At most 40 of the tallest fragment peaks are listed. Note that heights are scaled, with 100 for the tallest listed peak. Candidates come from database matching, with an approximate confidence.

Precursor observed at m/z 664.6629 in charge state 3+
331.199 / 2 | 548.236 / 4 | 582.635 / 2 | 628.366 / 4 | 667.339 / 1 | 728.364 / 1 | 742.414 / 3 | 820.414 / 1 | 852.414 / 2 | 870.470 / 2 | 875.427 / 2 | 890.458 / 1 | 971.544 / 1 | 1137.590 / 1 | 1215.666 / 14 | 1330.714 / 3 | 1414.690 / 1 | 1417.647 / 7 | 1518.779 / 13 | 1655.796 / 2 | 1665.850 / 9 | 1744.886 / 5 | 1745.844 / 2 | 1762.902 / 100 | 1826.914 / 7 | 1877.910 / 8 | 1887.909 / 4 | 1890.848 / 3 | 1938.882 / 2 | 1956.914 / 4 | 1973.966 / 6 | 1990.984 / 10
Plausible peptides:
  NDPFTSDPFTKNPSLPSK (prob. 0.99)
PTMs: none; Elemental formula: C89H134N22O30; Calculated monoisotopic mass: 1990.9636 Da; Precursor mass error: +1.6 ppm; Intensity explained: 74%; Protein match: Epidermal growth factor receptor substrate 15-like 1 (Eps15l1, Q60902); Protein positions: 682-699
Matched peaks:
mz,ion
1762.902,y16
1215.666,y11
1518.779,y14
1665.850,y15
1877.910,y17
1744.886,y16-H2O
548.236,int PFTSD
628.366,y6
1330.714,y12
742.414,y7
331.199,y3
1745.844,y16-NH3
971.544,y9

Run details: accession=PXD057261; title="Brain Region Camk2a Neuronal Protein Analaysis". Sample organism: Mus musculus. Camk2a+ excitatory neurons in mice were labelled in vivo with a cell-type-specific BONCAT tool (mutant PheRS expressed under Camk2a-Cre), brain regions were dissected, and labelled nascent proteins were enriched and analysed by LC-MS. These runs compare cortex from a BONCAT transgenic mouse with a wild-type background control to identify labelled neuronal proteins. Recorded for this sample: extract: BONCAT-labelled protein enrichment (DBCO beads). Protease used: trypsin. For these measurements the instrument was timsTOF Pro.